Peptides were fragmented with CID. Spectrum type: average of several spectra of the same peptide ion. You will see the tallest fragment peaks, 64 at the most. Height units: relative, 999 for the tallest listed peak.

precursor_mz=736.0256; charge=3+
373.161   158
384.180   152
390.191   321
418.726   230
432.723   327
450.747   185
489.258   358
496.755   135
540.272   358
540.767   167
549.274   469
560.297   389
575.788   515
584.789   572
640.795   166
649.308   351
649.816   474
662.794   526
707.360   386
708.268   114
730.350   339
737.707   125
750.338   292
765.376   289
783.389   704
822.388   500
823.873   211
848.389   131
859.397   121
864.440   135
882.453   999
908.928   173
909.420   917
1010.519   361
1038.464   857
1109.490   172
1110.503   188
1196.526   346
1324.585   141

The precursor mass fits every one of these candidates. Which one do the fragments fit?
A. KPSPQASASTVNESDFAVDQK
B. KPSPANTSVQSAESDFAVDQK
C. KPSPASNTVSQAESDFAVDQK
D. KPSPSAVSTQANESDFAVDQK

B fits best.

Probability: 0.99
Marked peaks: 373.161 y3-NH3; 384.180 internal PANT; 390.191 y3; 432.723 b9-H2O++; 489.258 y4; 496.755 b10-H2O++; 540.272 b11-H2O++; 540.767 b11-NH3++; 549.274 b11++; 560.297 y5; 575.788 b12-H2O++; 584.789 b12++; 640.795 b13-NH3++; 649.308 b13++; 649.816 b13++ iso1; 662.794 y12++; 707.360 y6; 730.350 precursor-NH3+++; 750.338 b15++; 765.376 b8-H2O; 783.389 b8; 822.388 y7; 823.873 b16++; 859.397 b17++; 864.440 b9-H2O; 882.453 b9; 908.928 b18++; 909.420 y8; 1010.519 b10; 1038.464 y9; 1109.490 y10; 1110.503 y10 iso1; 1196.526 y11; 1324.585 y12